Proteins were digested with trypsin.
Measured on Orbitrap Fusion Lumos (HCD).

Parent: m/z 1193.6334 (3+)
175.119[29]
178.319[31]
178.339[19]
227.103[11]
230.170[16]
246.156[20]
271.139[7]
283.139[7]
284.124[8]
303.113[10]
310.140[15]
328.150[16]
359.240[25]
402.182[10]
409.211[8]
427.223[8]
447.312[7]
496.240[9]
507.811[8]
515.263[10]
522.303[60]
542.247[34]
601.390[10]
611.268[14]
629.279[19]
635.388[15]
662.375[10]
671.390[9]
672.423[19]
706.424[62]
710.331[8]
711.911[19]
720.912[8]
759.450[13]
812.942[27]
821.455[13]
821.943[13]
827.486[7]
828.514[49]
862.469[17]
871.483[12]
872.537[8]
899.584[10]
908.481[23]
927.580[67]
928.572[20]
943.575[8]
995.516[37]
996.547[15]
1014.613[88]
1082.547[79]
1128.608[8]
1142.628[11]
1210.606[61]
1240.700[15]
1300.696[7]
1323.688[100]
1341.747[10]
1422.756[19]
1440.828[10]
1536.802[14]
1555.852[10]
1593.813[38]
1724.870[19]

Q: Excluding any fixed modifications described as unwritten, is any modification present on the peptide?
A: Yes, the peptide bears a TMT 6/10/11-plex tag on K7.

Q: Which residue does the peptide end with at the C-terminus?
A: Arginine (R)

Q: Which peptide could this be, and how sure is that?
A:
1. AALSAGK[TMT6plex]VSPETVDSVIMGNVLQSSSDAIYLAR (firm)

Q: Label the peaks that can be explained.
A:
175.119	y1
227.103	PE internal
230.170	cleaved tag
246.156	y2
271.139	GNV internal
303.113	MGN internal
310.140	PET-H2O internal
328.150	PET internal
359.240	y3
402.182	MGNV internal
507.811	b9^2
522.303	y4
542.247	PETVD internal
601.390	GK[TMT6plex]VS internal
629.279	PETVDS internal
635.388	y5
662.375	b12-H2O^2
706.424	y6
711.911	b13-H2O^2
720.912	b13^2
812.942	b15-H2O^2
821.455	y7
821.943	b15^2
828.514	b7
862.469	b16-H2O^2
871.483	b16^2
899.584	a8
908.481	y8
927.580	b8
995.516	y9
1014.613	b9
1082.547	y10
1128.608	b21^2
1210.606	y11
1240.700	b11
1323.688	y12
1341.747	b12
1422.756	y13
1440.828	b13
1536.802	y14
1555.852	b14
1593.813	y15
1724.870	y16

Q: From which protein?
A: 3-ketoacyl-CoA thiolase, mitochondrial (ACAA2, P42765), residues 39 to 71.